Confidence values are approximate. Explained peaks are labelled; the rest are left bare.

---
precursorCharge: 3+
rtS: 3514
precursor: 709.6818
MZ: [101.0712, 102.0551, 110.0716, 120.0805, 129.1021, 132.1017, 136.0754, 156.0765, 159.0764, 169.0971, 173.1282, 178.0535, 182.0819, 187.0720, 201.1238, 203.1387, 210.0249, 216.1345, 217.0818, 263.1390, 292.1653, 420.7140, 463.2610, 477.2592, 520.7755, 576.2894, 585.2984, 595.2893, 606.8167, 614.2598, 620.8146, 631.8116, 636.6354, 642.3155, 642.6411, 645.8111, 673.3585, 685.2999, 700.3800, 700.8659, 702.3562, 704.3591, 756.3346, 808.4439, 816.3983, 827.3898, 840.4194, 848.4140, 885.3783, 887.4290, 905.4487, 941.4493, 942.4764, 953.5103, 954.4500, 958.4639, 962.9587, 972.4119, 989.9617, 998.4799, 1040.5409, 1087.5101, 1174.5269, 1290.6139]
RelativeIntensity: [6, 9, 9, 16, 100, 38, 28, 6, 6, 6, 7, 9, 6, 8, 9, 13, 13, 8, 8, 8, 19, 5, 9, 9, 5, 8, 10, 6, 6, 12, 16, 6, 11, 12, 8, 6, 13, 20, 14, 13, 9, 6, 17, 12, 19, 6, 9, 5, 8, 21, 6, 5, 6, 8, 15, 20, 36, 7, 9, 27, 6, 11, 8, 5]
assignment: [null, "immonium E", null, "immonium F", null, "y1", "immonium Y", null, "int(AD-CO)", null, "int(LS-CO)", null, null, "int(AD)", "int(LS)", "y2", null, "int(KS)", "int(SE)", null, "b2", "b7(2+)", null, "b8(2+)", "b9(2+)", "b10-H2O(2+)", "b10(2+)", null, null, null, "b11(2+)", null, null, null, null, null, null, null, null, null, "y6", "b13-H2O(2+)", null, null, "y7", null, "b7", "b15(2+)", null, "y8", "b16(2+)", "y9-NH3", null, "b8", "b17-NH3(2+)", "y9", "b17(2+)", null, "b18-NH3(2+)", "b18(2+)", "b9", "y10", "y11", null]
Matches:
1) YKSKFADLSEAANRNNDAL, probability 90%
Molecular formula: C91H143N27O32
Precursor error: -7.4 ppm
Cleavages seen: 12 of 18
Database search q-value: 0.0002
From protein: Vimentin (VIM, P08670)
Observed mass: 2126.024 Da
Order taken from the database: Y1-K2, S3-D7, R14-N15

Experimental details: organism=Homo sapiens. The sample: material: prefrontal cortex, sarkosyl-insoluble filament extract; clinical group: FTLD-TDP type C; extract: sarkosyl-insoluble, chymotrypsin digest; fraction: 4. Cleavage enzyme: chymotrypsin. The peptide ions were fragmented by HCD; the mass spectrometer was Q Exactive Plus.